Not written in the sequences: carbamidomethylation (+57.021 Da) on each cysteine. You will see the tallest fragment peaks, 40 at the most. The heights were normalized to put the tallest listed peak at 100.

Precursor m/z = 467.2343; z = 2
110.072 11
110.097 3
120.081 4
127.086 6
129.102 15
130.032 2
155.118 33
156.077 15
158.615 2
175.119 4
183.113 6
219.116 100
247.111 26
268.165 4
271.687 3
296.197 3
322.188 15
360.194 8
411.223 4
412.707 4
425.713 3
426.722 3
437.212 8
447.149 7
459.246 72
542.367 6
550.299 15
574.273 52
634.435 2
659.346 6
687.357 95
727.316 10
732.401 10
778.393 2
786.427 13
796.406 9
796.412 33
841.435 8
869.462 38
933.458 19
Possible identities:
1. M[Oxidation]VIDFRH 99%
Molecular formula: C41H64N12O11S
Monoisotopic mass: 932.4538 Da
Precursor mass error: +0.2 ppm
From protein: Alcohol dehydrogenase, propanol-preferring (adhP, P39451)
Residues whose order the peaks leave open: F5-R6
Explained peaks:
ion	m/z
H immonium	110.072
F immonium	120.081
y1+	156.077
b2-CH4SO+	183.113
a2+	219.116
b2+	247.111
b3-CH4SO+	296.197
b3+	360.194
b4-CH4SO+	411.223
y3+	459.246
y4+	574.273
y5+	687.357
b6+	778.393
y6+	786.427
p+	933.458

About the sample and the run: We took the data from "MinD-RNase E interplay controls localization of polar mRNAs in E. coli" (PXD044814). The origin of the sample is Escherichia coli. Sample conditions: strain: chi1488 (minicell-producing); material: minicells (cell poles); extract: anti-GFP pull-down of MS2-GFP-bound RNA, on-bead tryptic digest. The proteins were cleaved with trypsin. Spectrometer: Q Exactive Plus. The peak lists were processed by MaxQuant, which moves fragments of known charge to their 1+ m/z.